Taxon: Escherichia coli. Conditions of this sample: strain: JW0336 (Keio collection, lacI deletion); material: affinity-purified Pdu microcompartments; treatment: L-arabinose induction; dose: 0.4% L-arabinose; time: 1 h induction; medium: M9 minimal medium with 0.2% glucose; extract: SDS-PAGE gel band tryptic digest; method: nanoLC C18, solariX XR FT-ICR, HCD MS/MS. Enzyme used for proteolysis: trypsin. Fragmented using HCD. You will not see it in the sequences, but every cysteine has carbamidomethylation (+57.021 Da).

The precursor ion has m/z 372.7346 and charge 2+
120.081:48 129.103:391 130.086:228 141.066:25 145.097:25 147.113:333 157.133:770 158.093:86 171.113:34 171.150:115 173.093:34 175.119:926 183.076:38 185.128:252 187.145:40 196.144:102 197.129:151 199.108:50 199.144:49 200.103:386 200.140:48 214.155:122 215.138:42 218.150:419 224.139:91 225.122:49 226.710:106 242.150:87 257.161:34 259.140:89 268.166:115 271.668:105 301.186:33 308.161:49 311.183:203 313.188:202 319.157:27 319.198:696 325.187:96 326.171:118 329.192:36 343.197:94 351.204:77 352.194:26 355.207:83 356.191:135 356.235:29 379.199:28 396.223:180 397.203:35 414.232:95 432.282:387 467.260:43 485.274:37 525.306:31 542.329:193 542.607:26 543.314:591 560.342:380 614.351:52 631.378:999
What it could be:
#1 LAQLTAK (confident)
Modified residues: none | Bond coverage: 6 of 6 | Protein match: Arginine--tRNA ligase (argS, Q8XCH2) | Protein positions: 554-560 | Organism: Escherichia coli | Neutral mass: 743.455 Da
Peak labels: 129.103 = y1-18; 130.086 = y1-17; 145.097 = internal-TA-28; 147.113 = y1; 157.133 = a2; 173.093 = internal-TA; 185.128 = b2; 187.145 = internal-LT-28; 197.129 = internal-LT-18; 200.103 = internal-AQ; 200.140 = y2-18; 214.155 = internal-QL-28; 215.138 = internal-LT; 218.150 = y2; 242.150 = internal-QL; 271.668 = y5-18^2; 301.186 = y3-18; 313.188 = b3; 319.198 = y3; 325.187 = internal-QLT-18; 343.197 = internal-QLT; 414.232 = internal-AQLT; 432.282 = y4; 542.329 = y5-18; 543.314 = y5-17; 560.342 = y5; 614.351 = y6-17; 631.378 = y6